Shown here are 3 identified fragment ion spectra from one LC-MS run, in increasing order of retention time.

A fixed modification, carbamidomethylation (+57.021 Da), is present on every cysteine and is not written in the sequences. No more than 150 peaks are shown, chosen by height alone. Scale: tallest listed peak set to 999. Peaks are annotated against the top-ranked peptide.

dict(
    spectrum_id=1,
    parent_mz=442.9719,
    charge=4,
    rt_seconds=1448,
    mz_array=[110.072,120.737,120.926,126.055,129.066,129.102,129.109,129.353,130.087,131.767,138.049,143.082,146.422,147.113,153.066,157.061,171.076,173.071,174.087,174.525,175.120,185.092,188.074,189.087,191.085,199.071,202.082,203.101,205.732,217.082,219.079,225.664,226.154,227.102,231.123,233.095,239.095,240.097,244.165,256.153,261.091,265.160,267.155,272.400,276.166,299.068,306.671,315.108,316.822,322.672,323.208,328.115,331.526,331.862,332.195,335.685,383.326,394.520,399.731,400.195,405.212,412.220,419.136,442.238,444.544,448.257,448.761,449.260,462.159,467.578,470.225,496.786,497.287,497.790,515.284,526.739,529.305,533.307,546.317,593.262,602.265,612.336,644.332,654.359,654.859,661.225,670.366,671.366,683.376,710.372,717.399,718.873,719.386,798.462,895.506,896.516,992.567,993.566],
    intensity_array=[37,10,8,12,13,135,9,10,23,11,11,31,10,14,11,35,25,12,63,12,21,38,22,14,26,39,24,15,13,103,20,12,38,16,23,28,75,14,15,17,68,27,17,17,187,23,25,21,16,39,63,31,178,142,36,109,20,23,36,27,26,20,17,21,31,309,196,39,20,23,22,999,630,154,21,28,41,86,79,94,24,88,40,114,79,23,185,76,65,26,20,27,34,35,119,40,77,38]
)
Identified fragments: 110.07 (imm H), 174.09 (a2), 175.12 (y1), 189.09 (int. ES-CO), 191.09 (int. SM-CO), 199.07 (int. ES-H2O), 202.08 (b2), 217.08 (int. ES), 219.08 (int. SM), 226.15 (int. PK), 233.10 (int. ME-CO), 261.09 (int. ME), 267.16 (y4 2+), 276.17 (y2), 315.11 (b3-H2O), 323.21 (int. PPK), 331.53 (y8 3+), 331.86 (y8 3+ isotope), 332.20 (y8 3+ 2nd isotope), 335.69 (y5 2+), 399.73 (y6 2+), 405.21 (y3), 448.26 (y7 2+), 448.76 (y7 2+ isotope), 449.26 (y7 2+ 2nd isotope), 462.16 (b4), 496.79 (y8 2+), 497.29 (y8 2+ isotope), 497.79 (y8 2+ 2nd isotope), 515.28 (y4-H2O), 533.31 (y4), 546.32 (y9 2+), 654.36 (y11 2+), 654.86 (y11 2+ isotope), 661.23 (b6-NH3), 670.37 (y5), 671.37 (y5 isotope), 710.37 (y12-NH3 2+), 717.40 (int. PPKHKE), 718.87 (y12 2+), 798.46 (y6), 895.51 (y7), 896.52 (y7 isotope), 992.57 (y8), 993.57 (y8 isotope)
First choice: NSMESEVPPKHKETR (99%)

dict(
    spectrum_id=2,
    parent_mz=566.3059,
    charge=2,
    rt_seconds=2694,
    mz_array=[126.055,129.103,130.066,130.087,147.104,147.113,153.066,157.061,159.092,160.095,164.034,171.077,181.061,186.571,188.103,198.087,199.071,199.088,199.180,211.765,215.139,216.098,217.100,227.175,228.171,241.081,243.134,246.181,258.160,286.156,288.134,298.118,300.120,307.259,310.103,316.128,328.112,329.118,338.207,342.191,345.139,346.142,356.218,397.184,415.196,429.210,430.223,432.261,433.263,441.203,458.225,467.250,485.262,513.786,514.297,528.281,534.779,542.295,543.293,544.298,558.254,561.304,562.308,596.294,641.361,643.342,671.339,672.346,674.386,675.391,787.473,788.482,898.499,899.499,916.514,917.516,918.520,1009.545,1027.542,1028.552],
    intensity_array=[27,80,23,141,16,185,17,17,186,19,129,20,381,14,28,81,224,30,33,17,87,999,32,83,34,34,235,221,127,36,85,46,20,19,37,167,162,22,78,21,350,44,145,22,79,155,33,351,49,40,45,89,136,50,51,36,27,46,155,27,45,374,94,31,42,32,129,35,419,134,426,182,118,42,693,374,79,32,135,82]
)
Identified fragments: 129.10 (y1-H2O), 130.09 (y1-NH3), 147.11 (y1), 159.09 (imm W), 160.10 (imm W isotope), 188.10 (a2), 198.09 (b2-H2O), 199.07 (b2-NH3), 199.09 (b2-H2O isotope), 199.18 (int. LI-CO), 215.14 (int. Q[Deamidated]L-CO), 216.10 (b2), 217.10 (b2 isotope), 227.18 (int. LI), 228.17 (y2-H2O), 243.13 (int. Q[Deamidated]L), 246.18 (y2), 258.16 (int. WV-CO), 286.16 (int. WV), 288.13 (int. EW-CO), 298.12 (int. EW-H2O), 316.13 (int. EW), 328.11 (b3-NH3), 329.12 (b3-NH3 isotope), 345.14 (b3), 346.14 (b3 isotope), 356.22 (int. Q[Deamidated]LI), 415.20 (int. EWV), 432.26 (y3), 433.26 (y3 isotope), 441.20 (b4-NH3), 458.23 (b4), 485.26 (int. Q[Deamidated]LIE), 513.79 (y8-H2O 2+), 528.28 (int. IEWV), 542.30 (int. LIEW), 543.29 (y4-H2O), 544.30 (y4-H2O isotope), 561.30 (y4), 562.31 (y4 isotope), 674.39 (y5), 675.39 (y5 isotope), 787.47 (y6), 788.48 (y6 isotope), 898.50 (y7-H2O), 899.50 (y7-H2O isotope), 916.51 (y7), 917.52 (y7 isotope), 918.52 (y7 2nd isotope), 1027.54 (y8-NH3), 1028.55 (y8-NH3 isotope)
First choice: SQQ[Deamidated]LIEWVK (99%)

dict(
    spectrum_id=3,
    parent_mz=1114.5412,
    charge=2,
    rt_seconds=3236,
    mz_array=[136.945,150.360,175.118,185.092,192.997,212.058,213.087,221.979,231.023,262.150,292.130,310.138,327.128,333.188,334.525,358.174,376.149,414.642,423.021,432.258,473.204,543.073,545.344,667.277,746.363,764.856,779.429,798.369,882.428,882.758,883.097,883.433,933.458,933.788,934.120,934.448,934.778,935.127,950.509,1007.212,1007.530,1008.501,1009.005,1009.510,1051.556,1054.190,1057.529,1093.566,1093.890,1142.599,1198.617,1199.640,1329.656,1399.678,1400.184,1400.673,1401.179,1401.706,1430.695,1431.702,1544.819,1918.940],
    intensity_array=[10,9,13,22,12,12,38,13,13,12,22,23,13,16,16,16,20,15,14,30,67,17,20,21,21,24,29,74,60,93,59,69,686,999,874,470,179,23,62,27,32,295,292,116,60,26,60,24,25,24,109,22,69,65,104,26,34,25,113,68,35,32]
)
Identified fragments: 175.12 (y1), 185.09 (a2), 213.09 (b2), 262.15 (y2), 292.13 (b3-H2O), 310.14 (b3), 333.19 (y3), 358.17 (int. PPY), 376.15 (int. PYN[Deamidated]), 432.26 (y4), 473.20 (int. PPYN[Deamidated]), 545.34 (y5), 667.28 (b6-H2O), 779.43 (y7), 798.37 (b7), 950.51 (y9), 1008.50 (y18 2+), 1009.01 (y18 2+ isotope), 1009.51 (y18 2+ 2nd isotope), 1051.56 (y10), 1198.62 (y11), 1329.66 (y12), 1430.70 (y13), 1431.70 (y13 isotope), 1918.94 (y17)
First choice: DPPPYN[Deamidated]LTMFTGNAYIVASR (99%)

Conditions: The sample was obtained from Homo sapiens. Proteins were digested with trypsin. Fragmented using HCD.